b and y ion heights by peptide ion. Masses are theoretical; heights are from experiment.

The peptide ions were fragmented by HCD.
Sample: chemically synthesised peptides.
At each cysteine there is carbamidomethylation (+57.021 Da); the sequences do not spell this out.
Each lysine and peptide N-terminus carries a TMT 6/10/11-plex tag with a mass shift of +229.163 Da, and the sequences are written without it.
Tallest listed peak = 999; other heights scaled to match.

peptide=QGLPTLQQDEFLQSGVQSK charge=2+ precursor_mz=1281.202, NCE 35
358.229 320 b1
376.276 310 y1
415.250 599 b2
463.308 370 y2
528.334 999 b3
591.366 300 y3
625.387 20 b4
690.435 70 y4
726.435 210 b5
747.456 250 y5
834.488 370 y6
839.519 170 b6
962.547 240 y7
967.577 180 b7
1017.539 30 y16^2
1075.631 170 y8
1095.636 70 b8
1210.663 200 b9
1222.699 140 y9
1339.706 110 b10
1351.742 160 y10
1466.769 110 y11
1486.774 100 b11
1594.827 100 y12
1599.858 70 b12
1722.886 50 y13
1727.917 40 b13
1835.970 20 y14

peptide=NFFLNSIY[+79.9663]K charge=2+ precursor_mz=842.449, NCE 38
344.213 999 b1
376.276 839 y1
491.282 889 b2
619.305 500 y2
638.350 949 b3
732.389 180 y3
751.434 490 b4
819.422 500 y4
865.477 440 b5
933.464 400 y5
952.509 320 b6
1046.548 230 y6
1065.593 180 b7
1193.617 120 y7
1308.623 80 b8
1340.685 110 y8

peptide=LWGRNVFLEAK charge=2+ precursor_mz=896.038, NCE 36
343.254 375 b1
376.276 999 y1
447.313 749 y2
529.334 125 b2
576.355 250 y3
672.885 125 b9^2
689.440 250 y4
742.456 125 b4
836.508 250 y5
856.499 125 b5
1049.619 250 y7
1344.763 500 b9
1415.800 125 b10

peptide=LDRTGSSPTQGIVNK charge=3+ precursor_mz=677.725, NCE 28
376.276 333 y1
490.319 999 y2
589.387 999 y3
636.841 666 b10^2
665.352 999 b11^2
721.894 999 b12^2
759.493 333 y5
771.428 333 b13^2

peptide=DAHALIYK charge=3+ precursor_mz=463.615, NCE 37
277.150 999 b3^2
312.669 500 b4^2
345.197 80 b1
369.211 60 b5^2
376.276 240 y1
416.234 290 b2
539.339 559 y2
553.293 220 b3
624.330 160 b4
652.423 250 y3
737.414 40 b5
765.507 90 y4
836.544 20 y5

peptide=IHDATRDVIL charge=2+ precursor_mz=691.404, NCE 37
132.102 59 y1
245.186 118 y2
343.254 729 b1
344.254 59 y3
384.216 59 b5^2
462.267 223 b6^2
480.313 212 b2
519.780 999 b7^2
520.280 494 y9^2
569.314 482 b8^2
595.340 752 b3
625.856 470 b9^2
666.377 82 b4
767.425 82 b5
787.467 870 y7
902.494 270 y8
1039.553 740 y9

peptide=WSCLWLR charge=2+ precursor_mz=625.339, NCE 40
175.119 999 y1
288.203 110 y2
416.250 190 b1
474.282 80 y3
503.282 170 b2
587.366 60 y4
663.312 669 b3
747.397 70 y5
776.396 559 b4
834.429 240 y6
962.476 150 b5

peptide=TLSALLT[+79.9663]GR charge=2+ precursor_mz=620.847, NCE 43
175.119 999 y1
232.140 350 y2
331.218 709 b1
444.302 210 b2
531.334 480 b3
602.371 809 b4
715.455 509 b5
828.539 80 b6

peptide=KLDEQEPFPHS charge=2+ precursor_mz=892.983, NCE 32
243.109 260 y2
340.162 999 y3
487.230 40 y4
536.824 80 b5^2
584.283 230 y5
601.345 480 b6^2
649.871 460 b7^2
700.512 30 b2
723.406 569 b8^2
771.932 70 b9^2
815.539 360 b3
840.461 290 b10^2
944.582 100 b4
970.427 50 y8
1072.640 160 b5
1201.683 400 b6
1298.736 80 b7
1445.804 280 b8